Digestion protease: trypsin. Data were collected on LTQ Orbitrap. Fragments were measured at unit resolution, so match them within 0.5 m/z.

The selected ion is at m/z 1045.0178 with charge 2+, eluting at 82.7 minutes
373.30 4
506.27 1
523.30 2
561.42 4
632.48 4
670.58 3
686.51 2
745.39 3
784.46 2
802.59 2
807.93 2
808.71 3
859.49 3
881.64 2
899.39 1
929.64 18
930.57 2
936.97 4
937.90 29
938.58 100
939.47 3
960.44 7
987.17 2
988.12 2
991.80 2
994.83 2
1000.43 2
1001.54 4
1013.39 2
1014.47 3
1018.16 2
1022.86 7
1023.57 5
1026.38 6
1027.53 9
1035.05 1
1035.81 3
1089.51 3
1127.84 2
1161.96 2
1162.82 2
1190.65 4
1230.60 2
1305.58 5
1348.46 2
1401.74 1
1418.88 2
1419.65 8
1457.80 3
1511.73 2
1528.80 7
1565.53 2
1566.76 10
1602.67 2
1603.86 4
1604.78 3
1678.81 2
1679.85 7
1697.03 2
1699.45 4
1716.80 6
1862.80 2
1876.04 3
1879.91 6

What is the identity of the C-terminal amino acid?
It is lysine (K).

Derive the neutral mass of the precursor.
The value is 2088.021 Da, the product of (m/z − 1.00728) and 2.

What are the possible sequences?
NVPVLFNDTETNLAGMYGK[Label:13C(6)] 99%

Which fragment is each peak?
373.30: y3
561.42: y5
632.48: y6
670.58: b6
745.39: y7
784.46: b7
859.49: y8
929.64: y17-H2O++
938.58: y17++
960.44: y9
1089.51: y10
1190.65: y11
1230.60: b11
1305.58: y12
1419.65: y13
1457.80: b13
1511.73: b14-NH3
1528.80: b14
1566.76: y14
1679.85: y15
1716.80: b16
1876.04: y17
1879.91: b17

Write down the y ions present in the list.
y3, y5, y6, y7, y8, y9, y10, y11, y12, y13, y14, y15 and y17.

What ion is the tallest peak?
m/z 938.58: y17++, the last 17 residues (PVLFNDTETNLAGMYGK), charge 2+.

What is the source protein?
Golgin subfamily A member 5 (Golga5, Q9QYE6), residues 652 to 670.